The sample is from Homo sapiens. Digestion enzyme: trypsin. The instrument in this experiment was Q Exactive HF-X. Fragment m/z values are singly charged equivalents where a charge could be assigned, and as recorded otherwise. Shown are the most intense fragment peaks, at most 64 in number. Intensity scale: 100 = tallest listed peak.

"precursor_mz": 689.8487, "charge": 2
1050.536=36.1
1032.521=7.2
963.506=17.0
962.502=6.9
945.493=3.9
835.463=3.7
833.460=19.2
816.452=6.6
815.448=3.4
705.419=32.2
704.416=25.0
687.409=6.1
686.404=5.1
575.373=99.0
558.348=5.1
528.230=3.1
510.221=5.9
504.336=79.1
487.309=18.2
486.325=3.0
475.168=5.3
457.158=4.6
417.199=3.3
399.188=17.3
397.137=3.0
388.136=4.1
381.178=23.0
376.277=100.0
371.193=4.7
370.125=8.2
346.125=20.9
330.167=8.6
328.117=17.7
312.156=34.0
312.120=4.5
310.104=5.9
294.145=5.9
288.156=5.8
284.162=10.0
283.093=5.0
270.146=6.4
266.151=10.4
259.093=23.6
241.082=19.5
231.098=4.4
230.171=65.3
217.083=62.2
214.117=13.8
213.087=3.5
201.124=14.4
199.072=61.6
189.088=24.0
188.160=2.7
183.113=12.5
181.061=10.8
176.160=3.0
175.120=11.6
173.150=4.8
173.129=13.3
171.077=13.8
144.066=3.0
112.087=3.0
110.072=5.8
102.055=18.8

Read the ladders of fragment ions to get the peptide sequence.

With a charge of 2+, the precursor at m/z 689.8487 amounts to 1377.683 Da as a neutral molecule.

y-ion series, C-terminus onward, starting at 19.018 (water plus a proton):
y1 376.277: +357.259 = K(+229.16)
y2 504.336: +128.059 = Q
y3 575.373: +71.037 = A
y4 704.416: +129.043 = E
y5 833.460: +129.044 = E
y6 962.502: +129.042 = E
Taking the last y ion from MH+ leaves 416.19 = a gap (residues unknown)

b ladder, read from the N-terminal end, beginning with a proton (1.007):
b2 217.083: +216.076 = possibly D + T, or E + S
b3 330.167: +113.084 = L/I
b4 417.199: +87.032 = S

These steps get as far as <216.076>LSEEEAQK[TMT6plex], leaving the gaps open. Mass does not tell L from I, so L stands for either.

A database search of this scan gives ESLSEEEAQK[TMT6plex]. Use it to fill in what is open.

216.076: ES, 216.075 by calculation
The peptide's calculated mass is 1377.683 Da.

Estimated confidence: 99%
Peak annotations:
ion	m/z
a1	102.055
internal-SL-CO	173.129
internal-SL-H2O	183.113
a2	189.088
b2-H2O	199.072
internal-SL	201.124
b2	217.083
whole tag	230.171
internal-EE-CO	231.098
internal-EE-H2O	241.082
internal-EE	259.093
internal-SLS-H2O	270.146
internal-SLS	288.156
b3-H2O	312.156
internal-SEE-H2O	328.117
b3	330.167
internal-SEE	346.125
internal-EEE-H2O	370.125
y1	376.277
internal-EEE	388.136
b4-H2O	399.188
b4	417.199
internal-SEEE	475.168
y2-H2O	486.325
y2-NH3	487.309
y2	504.336
b5-H2O	528.230
y3-NH3	558.348
y3	575.373
y4-H2O	686.404
y4	704.416
y5-H2O	815.448
y5	833.460
y6	962.502